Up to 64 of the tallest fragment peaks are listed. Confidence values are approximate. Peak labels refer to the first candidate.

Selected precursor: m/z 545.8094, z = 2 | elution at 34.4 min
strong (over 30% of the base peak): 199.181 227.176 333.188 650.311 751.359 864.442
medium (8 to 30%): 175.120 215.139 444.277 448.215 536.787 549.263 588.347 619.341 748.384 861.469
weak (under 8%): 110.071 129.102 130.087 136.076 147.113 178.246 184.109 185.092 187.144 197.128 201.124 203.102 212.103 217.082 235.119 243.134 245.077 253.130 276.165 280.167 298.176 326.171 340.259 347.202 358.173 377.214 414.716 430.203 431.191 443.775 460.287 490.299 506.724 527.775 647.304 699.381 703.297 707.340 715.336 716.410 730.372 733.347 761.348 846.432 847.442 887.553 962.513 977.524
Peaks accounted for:
175.120 → y1 +R
276.165 → y2 +T
333.188 → y3 +G
448.215 → y4 +N(deam)
549.263 → y5 +T
650.311 → y6 +T
751.359 → y7 +T
864.442 → y8 +I
977.524 → y9 +I
227.176 → b2 +LI
340.259 → b3 +I
430.203 → y4-H2O
431.191 → y4-NH3
733.347 → y7-H2O
846.432 → y8-H2O
199.181 → a2
185.092 → int(TT-H2O)
187.144 → int(IT-CO)
197.128 → int(IT-H2O)
203.102 → int(TT)
215.139 → int(IT)
217.082 → int(TN(deam))
Best candidate: LIITTTN(deam)GTR
Assignment confidence: almost certain, 99%
Modified residues: deamidation on N7
Formula: C46H83N13O17
Theoretical neutral mass: 1089.6030 Da
Intensity explained: 71%
Cleavages seen: 9 of 9
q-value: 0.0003
Neutral mass: 1089.604 Da
Stretches of unproven order: none

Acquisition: The sample under study is from Moorella thermoacetica ATCC 39073. Sample details: strain: ATCC 39073. The protease used was trypsin. Spectra were acquired by HCD fragmentation; the instrument was Orbitrap Fusion Lumos.